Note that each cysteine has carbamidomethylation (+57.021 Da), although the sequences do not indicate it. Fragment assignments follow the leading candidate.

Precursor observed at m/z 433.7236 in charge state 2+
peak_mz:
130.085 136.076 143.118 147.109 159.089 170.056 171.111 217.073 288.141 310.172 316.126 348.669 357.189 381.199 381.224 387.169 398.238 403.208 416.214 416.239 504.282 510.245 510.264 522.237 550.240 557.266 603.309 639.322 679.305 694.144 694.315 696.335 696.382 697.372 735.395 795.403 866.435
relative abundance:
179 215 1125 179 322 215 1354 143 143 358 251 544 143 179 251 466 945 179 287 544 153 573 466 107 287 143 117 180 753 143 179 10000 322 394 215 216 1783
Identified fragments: 130.085 (y1-NH3); 136.076 (Y immonium); 143.118 (a2); 147.109 (y1); 159.089 (W immonium); 171.111 (b2); 310.172 (y2); 316.126 (internal-WE); 348.669 (y5^2+); 357.189 (b3); 510.245 (y4); 557.266 (b5); 679.305 (y5-NH3); 696.335 (y5); 795.403 (y6); 866.435 (prec)
Peptide candidates:
#1 AVWEAYK (confidence 95%)
Modified residues: none; Formula: C42H59N9O11; Calculated monoisotopic mass: 865.4334 Da; Intensity explained: 75%; Bond coverage: 5 of 6; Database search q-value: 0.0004; From protein: Annexin (D915_002889, A0A4E0RFB1); Location: 297-303; Species: Fasciola hepatica; Precursor neutral mass: 865.433 Da; Residues whose order the peaks leave open: E4-A5

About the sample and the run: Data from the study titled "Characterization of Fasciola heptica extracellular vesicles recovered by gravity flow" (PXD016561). The sample analysed here came from Fasciola hepatica. Peptides were produced with trypsin as the protease.